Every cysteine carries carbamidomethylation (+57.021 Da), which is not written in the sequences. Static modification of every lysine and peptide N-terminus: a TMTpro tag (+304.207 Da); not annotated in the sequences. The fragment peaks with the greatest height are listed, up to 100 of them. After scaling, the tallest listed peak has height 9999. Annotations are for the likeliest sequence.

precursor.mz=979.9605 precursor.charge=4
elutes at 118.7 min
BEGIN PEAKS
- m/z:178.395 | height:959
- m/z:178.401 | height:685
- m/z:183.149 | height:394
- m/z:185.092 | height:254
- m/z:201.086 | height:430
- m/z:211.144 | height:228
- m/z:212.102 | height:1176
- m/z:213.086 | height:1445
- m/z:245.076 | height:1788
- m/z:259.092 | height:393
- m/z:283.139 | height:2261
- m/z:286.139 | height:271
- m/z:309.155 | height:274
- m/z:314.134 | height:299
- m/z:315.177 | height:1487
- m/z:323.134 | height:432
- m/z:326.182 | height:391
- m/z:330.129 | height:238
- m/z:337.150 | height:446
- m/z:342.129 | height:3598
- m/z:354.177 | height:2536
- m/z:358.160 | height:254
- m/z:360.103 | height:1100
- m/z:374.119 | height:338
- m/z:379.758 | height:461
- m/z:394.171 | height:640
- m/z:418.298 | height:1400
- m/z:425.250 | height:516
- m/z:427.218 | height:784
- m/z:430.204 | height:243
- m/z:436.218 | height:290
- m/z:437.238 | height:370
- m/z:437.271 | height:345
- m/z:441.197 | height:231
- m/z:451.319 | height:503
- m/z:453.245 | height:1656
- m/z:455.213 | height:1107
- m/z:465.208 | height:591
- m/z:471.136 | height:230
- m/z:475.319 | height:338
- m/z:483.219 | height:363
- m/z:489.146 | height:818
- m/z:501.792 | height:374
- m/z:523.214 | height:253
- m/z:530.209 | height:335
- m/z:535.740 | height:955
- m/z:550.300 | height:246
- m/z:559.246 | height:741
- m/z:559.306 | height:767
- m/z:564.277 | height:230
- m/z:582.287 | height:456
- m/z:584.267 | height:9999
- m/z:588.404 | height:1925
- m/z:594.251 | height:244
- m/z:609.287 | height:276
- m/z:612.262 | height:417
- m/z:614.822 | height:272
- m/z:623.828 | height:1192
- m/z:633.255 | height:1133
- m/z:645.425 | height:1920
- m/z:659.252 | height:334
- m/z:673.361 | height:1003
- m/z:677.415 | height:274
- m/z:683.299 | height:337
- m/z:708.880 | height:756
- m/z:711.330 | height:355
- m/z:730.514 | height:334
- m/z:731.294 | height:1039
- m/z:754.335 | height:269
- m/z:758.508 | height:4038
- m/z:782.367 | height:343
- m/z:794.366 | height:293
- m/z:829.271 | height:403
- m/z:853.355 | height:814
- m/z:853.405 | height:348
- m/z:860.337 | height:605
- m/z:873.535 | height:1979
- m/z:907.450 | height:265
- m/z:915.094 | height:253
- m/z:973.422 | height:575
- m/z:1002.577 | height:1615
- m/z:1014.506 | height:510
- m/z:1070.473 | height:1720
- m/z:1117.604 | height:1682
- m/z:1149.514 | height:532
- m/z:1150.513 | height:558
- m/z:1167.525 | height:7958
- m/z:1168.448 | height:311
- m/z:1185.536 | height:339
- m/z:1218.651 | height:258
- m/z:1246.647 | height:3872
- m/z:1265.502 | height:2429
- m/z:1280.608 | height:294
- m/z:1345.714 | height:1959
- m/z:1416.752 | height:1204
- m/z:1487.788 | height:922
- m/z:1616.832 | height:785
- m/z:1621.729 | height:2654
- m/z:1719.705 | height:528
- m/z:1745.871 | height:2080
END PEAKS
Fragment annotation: 829.271: y7; 1168.448: y10 +PLE; 1265.502: y11 +P; 633.255: y11++; 1719.705: y15; 418.298: b1 +L; 475.319: b2 +G; 588.404: b3 +L; 645.425: b4 +G; 758.508: b5 +I; 873.535: b6 +D; 1002.577: b7 +E; 1117.604: b8 +D; 1246.647: b9 +E; 1345.714: b10 +V; 1416.752: b11 +A; 1487.788: b12 +A; 1616.832: b13 +E; 1745.871: b14 +E; 315.177: y3-H3PO4; 430.204: y4-H3PO4; 559.246: y5-H3PO4; 731.294: y7-H3PO4; 860.337: y8-H3PO4; 973.422: y9-H3PO4; 1070.473: y10-H3PO4; 535.740: y10-H3PO4++; 1167.525: y11-H3PO4; 584.267: y11-H3PO4++; 1280.608: y12-H3PO4; 1621.729: y15-H3PO4; 730.514: a5; 1218.651: a9; 183.149: IP-CO internal; 185.092: PD-CO internal; 201.086: AE internal; 211.144: IP internal; 212.102: PN internal; 213.086: PD internal; 245.076: DE internal; 259.092: EE internal; 283.139: PNA internal; 286.139: GID internal; 330.129: AEE internal; 342.129: PDE internal; 354.177: PNAA internal; 358.160: IDE internal; 360.103: DED internal; 374.119: EDE internal; 437.238: EIPP internal; 441.197: VPDE internal; 453.245: PNAAV internal; 455.213: PDEI internal; 489.146: DEDE internal; 550.300: PNAAVP internal; 609.287: PPLEGD internal
Top candidate: LGLGIDEDEVAAEEPNAAVPDEIPPLEGDEDAS[+79.9663]R - high, 99%
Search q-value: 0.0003
Organism: Homo sapiens
Precursor neutral mass: 3915.813 Da
Order not fixed by the main ion series: P15-V19, P20-I23, P25-E27, G28-R34

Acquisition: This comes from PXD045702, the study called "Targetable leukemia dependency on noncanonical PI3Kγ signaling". Sample origin: Homo sapiens. Recorded for this sample: extract: phosphopeptide enrichment (Fe-NTA). The peptides come from proteins digested with trypsin. These are HCD spectra acquired on Orbitrap Fusion Lumos.